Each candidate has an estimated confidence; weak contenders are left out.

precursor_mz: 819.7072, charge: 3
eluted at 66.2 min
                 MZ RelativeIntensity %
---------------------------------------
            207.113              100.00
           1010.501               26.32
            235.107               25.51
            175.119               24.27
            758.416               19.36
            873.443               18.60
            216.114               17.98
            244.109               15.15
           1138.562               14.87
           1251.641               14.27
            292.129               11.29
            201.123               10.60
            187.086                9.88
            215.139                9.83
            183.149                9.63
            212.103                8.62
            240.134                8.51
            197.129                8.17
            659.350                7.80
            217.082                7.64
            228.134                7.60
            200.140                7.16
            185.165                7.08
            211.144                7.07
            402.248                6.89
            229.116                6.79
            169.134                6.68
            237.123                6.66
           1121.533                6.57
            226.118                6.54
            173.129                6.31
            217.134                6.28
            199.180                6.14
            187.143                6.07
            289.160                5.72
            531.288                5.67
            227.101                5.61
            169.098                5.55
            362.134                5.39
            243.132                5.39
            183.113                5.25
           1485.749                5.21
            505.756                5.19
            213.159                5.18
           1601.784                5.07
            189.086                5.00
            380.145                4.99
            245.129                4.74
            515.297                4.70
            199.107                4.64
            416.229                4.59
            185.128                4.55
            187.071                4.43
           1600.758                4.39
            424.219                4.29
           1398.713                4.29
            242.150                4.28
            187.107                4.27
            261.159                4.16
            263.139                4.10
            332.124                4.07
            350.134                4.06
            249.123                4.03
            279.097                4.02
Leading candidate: SFGWDTYDSFLQHDVQELNR - 99%
Mass error: -1.4 ppm
Share of listed intensity explained: 68%
Backbone bonds with an ion: 15 of 19
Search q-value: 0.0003
Measured neutral mass: 2456.100 Da
Ion assignments:
mz,ion
175.119,y(1) +R
289.160,y(2) +N
402.248,y(3) +L
531.288,y(4) +E
659.350,y(5) +Q
758.416,y(6) +V
873.443,y(7) +D
1010.501,y(8) +H
505.756,y(8)++
1138.562,y(9) +Q
1251.641,y(10) +L
1398.713,y(11) +F
1485.749,y(12) +S
1600.758,y(13) +D
235.107,b(2) +SF
292.129,b(3) +G
1121.533,y(9)-NH3
207.113,a(2)
189.086,internal DT-CO
200.140,internal VQ-CO
215.139,internal EL-CO
216.114,internal GW-CO
217.082,internal DT
228.134,internal VQ
242.150,internal LQ
243.132,internal EL
244.109,internal GW
261.159,internal FL
279.097,internal YD
332.124,internal DSF-H2O
350.134,internal DSF
362.134,internal DTY-H2O
380.145,internal DTY

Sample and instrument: Peptides were produced with trypsin as the protease. The technique used to fragment the peptides was HCD.